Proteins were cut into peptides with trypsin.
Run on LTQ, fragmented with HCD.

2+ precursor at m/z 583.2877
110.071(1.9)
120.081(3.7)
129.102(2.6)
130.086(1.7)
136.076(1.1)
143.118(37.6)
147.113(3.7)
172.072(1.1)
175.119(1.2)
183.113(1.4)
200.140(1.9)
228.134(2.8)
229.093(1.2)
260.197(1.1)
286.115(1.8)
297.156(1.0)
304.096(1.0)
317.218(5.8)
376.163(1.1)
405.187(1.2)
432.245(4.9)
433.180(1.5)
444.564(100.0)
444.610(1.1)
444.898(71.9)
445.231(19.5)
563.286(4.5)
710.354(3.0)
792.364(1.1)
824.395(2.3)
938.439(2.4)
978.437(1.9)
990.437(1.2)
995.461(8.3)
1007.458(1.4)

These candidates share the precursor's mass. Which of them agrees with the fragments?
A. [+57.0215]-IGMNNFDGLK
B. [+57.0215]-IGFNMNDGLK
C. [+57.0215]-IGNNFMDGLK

Answer: C
b and y ion matches: 7 for A, 7 for B and 10 for C.

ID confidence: high, 90%
Peak identities: 120.081 F immonium, 129.102 y1-18, 130.086 y1-17, 143.118 a1, 147.113 y1, 200.140 a2, 228.134 b2, 260.197 y2, 286.115 internal-GNN, 304.096 internal-MDG, 317.218 y3, 376.163 internal-NNF, 432.245 y4, 433.180 internal-GNNF, 563.286 y5, 710.354 y6, 824.395 y7, 938.439 y8, 978.437 y9-17, 995.461 y9